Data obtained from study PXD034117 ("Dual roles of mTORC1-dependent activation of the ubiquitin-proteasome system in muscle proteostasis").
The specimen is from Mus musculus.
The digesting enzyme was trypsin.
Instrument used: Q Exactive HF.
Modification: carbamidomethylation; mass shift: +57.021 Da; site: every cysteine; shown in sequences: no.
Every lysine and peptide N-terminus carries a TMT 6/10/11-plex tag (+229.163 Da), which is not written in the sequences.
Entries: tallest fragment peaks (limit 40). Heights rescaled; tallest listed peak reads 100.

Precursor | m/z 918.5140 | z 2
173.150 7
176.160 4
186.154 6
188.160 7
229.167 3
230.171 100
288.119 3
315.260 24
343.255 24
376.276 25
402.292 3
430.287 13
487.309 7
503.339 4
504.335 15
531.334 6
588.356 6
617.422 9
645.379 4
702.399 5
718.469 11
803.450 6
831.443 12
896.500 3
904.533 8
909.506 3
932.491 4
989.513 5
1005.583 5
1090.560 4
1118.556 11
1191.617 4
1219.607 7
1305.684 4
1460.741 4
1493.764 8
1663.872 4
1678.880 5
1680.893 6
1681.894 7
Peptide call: ISTGGGETGETLQK (99%)
Calculated monoisotopic mass: 1835.0042 Da; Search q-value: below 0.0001; Protein match: Periostin (Postn, Q62009); Protein positions: 767-780; Species: Mus musculus; Order taken from the database: none
Annotated peaks:
173.150 7 n/a
176.160 4 n/a
186.154 6 n/a
188.160 7 n/a
229.167 3 n/a
230.171 100 cleaved tag
288.119 3 int GET
315.260 24 a1+
343.255 24 b1+
376.276 25 y1+
402.292 3 a2+
430.287 13 b2+
487.309 7 y2-NH3+
503.339 4 a3+
504.335 15 y2+
531.334 6 b3+
588.356 6 b4+
617.422 9 y3+
645.379 4 b5+
702.399 5 b6+
718.469 11 y4+
803.450 6 a7+
831.443 12 b7+
896.500 3 n/a
904.533 8 y6+
909.506 3 prec-H2O++
932.491 4 b8+
989.513 5 b9+
1005.583 5 y7+
1090.560 4 a10+
1118.556 11 b10+
1191.617 4 n/a
1219.607 7 b11+
1305.684 4 y11+
1460.741 4 b13+
1493.764 8 y13+
1663.872 4 n/a
1678.880 5 n/a
1680.893 6 n/a
1681.894 7 n/a